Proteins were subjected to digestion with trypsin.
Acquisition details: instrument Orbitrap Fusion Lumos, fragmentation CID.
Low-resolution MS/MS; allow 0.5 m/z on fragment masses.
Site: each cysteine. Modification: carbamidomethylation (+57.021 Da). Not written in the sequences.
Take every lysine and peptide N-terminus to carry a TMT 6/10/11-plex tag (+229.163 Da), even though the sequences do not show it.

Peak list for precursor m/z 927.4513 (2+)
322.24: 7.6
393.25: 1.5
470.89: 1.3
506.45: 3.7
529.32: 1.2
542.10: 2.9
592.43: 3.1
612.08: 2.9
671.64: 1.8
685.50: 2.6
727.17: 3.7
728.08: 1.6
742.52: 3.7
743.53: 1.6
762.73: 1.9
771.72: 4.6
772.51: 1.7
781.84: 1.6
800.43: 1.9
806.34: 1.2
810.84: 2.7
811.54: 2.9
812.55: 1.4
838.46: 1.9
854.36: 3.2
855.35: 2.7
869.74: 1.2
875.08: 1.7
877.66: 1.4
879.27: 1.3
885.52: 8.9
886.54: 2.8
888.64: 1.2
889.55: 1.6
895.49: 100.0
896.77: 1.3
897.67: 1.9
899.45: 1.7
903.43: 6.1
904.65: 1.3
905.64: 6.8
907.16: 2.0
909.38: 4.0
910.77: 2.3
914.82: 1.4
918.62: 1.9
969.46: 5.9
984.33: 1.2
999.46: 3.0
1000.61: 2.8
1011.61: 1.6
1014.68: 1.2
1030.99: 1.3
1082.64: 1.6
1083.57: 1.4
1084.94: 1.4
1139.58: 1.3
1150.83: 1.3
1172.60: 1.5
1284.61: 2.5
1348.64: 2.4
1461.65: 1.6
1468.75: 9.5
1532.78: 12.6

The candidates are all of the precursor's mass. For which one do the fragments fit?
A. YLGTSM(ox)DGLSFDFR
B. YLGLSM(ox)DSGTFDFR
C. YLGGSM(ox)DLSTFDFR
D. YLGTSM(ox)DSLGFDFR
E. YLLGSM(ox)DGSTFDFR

YLGGSM(ox)DLSTFDFR, listed as C. How many b and y ions match? 7 for A, 9 for B, 13 for C, 6 for D and 10 for E.

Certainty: 0.99
Matched peaks: y2 = 322.24, y5 = 685.50, y7 = 885.52, y12 = 1348.64, b2 = 506.45, b6 = 854.36, b7 = 969.46, b12 = 1532.78, a4 = 592.43, y7 isotope = 886.54